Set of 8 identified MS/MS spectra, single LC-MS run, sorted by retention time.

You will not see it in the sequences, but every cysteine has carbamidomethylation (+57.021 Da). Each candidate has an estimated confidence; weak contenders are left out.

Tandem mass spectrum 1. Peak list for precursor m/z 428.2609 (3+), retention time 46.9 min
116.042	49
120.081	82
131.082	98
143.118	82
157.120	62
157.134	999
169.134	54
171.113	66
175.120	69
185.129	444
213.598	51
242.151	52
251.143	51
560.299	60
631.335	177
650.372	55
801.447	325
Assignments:
ion	m/z
y1	175.12
y4	560.30
y5	631.34
y7	801.45
b2	185.13
a2	157.13
IG-CO internal	143.12
IG internal	171.11
AIG internal	242.15
Hits:
1) ALIAIGLACKPR	probable, 90%
Error: +1.4 ppm | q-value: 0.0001 | Measured neutral mass: 1281.761 Da

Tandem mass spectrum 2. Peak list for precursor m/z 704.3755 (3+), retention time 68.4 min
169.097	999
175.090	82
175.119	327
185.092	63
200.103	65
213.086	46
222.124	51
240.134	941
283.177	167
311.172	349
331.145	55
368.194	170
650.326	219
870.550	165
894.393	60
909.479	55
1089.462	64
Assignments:
ion	m/z
y1	175.12
y7	870.55
b2	169.10
b3	240.13
b4	311.17
b3-H2O	222.12
a4	283.18
SP internal	185.09
AQ internal	200.10
PAAQ internal	368.19
Hits:
1) APAAQTTSPETADLLEALRR	probable, 90%
Error: +1.3 ppm | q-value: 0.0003 | Measured neutral mass: 2110.105 Da

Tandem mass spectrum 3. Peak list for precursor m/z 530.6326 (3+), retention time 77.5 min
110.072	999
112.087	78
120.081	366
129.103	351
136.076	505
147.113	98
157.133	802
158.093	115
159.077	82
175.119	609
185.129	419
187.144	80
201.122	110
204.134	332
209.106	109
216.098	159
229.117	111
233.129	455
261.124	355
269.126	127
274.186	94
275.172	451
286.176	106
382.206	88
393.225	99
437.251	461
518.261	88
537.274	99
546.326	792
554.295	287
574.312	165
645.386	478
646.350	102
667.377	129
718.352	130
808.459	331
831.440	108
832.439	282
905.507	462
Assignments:
ion	m/z
y1	147.11
y2	204.13
y3	275.17
y6	546.33
y8	808.46
y9	905.51
b2	185.13
b3	286.18
y1-H2O	129.10
b4-H2O	382.21
b6-H2O	554.30
b7-H2O	667.38
a2	157.13
SA internal	159.08
TN internal	216.10
PY-CO internal	233.13
PY internal	261.12
PYVSA internal	518.26
Imm-Y	136.08
Hits:
1) ALTNATLPYVSAIAGK	confident, 99%
Error: -4.1 ppm | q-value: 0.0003 | Measured neutral mass: 1588.876 Da
Probably co-isolated: IDAFRDIIAHYVR, charge 3, m/z 530.29; its peaks: y1 175.12, b2 229.12, y2 274.19, y3 437.25, y4 574.31, b6 718.35, b7 831.44

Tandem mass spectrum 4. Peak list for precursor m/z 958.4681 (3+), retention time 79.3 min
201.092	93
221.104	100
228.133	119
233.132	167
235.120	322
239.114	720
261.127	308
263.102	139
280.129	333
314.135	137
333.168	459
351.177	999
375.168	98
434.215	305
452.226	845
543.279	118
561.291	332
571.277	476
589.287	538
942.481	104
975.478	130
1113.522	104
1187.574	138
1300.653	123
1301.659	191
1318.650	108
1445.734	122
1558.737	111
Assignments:
ion	m/z
y2	280.13
y9	975.48
b3	351.18
b4	452.23
b5	589.29
b11	1187.57
b12	1300.65
y2-NH3	263.10
b3-H2O	333.17
b4-H2O	434.22
b5-H2O	571.28
a5	561.29
HT-H2O internal	221.10
IN internal	228.13
M[Oxidation]I-CO internal	233.13
HP internal	235.12
HT internal	239.11
M[Oxidation]I internal	261.13
M[Oxidation]IN internal	375.17
b12 13C	1301.66
Hits:
1) NVHTHPTLSEALQEGFHGLAGHM[Oxidation]INF	probable, 90%
Error: +3.8 ppm | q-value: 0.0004 | Measured neutral mass: 2872.382 Da

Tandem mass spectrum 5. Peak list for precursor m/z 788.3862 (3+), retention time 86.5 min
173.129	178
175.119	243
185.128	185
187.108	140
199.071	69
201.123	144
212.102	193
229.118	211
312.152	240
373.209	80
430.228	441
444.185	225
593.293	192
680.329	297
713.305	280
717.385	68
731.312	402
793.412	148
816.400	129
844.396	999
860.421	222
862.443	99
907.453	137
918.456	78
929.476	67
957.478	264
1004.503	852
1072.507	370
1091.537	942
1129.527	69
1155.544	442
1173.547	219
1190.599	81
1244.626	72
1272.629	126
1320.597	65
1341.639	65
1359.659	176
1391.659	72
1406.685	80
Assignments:
ion	m/z
y3	373.21
y3^2	187.11
y4	430.23
y5	593.29
y6	680.33
y7	793.41
y8	907.45
y9	1004.50
y10	1091.54
y11	1190.60
y13	1406.69
b4	444.19
b6	731.31
b7	844.40
b8	957.48
b9	1072.51
b10	1173.55
b11	1272.63
b12	1359.66
b6-H2O	713.31
b10-H2O	1155.54
b12-H2O	1341.64
a7	816.40
a11	1244.63
TV-CO internal	173.13
TV internal	201.12
PN internal	212.10
LD internal	229.12
Hits:
1) RGDDWTILDTVSPNLSYGPEK	confident, 99%
Error: -3.1 ppm | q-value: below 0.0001 | Measured neutral mass: 2362.137 Da

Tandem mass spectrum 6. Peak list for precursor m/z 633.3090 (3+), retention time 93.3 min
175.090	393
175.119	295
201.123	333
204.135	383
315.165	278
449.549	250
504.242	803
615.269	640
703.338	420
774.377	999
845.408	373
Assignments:
ion	m/z
y2	204.14
y5	504.24
y7	703.34
y8	774.38
y9	845.41
y3-NH3	315.17
y6-NH3	615.27
a2	175.09
SL internal	201.12
Hits:
1) MAFSLVQEFAAAQGDQGK	probable, 90%
Error: +0.6 ppm | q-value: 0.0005 | Measured neutral mass: 1896.905 Da

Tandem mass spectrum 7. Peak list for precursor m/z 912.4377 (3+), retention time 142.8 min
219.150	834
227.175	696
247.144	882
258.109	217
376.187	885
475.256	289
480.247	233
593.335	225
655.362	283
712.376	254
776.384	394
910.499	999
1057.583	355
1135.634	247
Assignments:
ion	m/z
y4	480.25
y5	593.34
y8	910.50
y9	1057.58
b2	247.14
b3	376.19
b4	475.26
a2	219.15
LL internal	227.18
EQ internal	258.11
Hits:
1) VFEVMGISDEQADEQFGFLLDAFK	probable, 90%
Error: +2.8 ppm | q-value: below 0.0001 | Measured neutral mass: 2734.291 Da

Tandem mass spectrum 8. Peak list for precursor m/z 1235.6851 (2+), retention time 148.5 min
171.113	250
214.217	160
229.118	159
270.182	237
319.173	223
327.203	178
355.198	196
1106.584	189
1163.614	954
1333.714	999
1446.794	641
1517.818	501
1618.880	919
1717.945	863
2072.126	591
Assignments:
ion	m/z
y3	319.17
y10	1106.58
y11	1163.61
y13	1333.71
y14	1446.79
y15	1517.82
y16	1618.88
y17	1717.95
y21	2072.13
b2	171.11
b3	270.18
VE internal	229.12
PGTV internal	355.20
Hits:
1) GIVEPGTVVTALVAGGEEVFLLGSR	probable, 90%
Error: +3.1 ppm | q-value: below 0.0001 | Measured neutral mass: 2469.356 Da

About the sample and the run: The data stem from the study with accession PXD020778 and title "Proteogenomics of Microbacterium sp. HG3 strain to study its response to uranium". Species of origin: Microbacterium sp. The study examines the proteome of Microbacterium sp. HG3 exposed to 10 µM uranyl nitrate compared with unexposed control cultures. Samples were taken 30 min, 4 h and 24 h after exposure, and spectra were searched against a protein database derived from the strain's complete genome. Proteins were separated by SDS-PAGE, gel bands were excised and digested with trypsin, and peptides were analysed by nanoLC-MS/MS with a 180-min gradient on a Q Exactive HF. Sample details: strain: HG3. The protease here was trypsin. Tandem mass spectra were obtained on Q Exactive HF.